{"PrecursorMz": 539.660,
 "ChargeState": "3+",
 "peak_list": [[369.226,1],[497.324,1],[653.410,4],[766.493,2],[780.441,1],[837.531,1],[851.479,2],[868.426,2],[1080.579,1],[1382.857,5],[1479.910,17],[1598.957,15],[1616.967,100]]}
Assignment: HPALFK(hib)AIGVKPPR [0.80]
Measured neutral mass: 1615.958 Da
Identified fragments: 369.23 is y3; 497.32 is y4; 653.41 is y6; 766.49 is y7; 780.44 is b6; 837.53 is y8; 851.48 is b7; 1382.86 is y12; 1479.91 is y13; 1616.97 is precursor

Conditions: Source species: Mus musculus. Conditions of this sample: material: kidney. The proteins had been digested by trypsin. Recorded on timsTOF Pro. Fragment peaks have been charge-reduced to 1+ wherever their charge could be determined.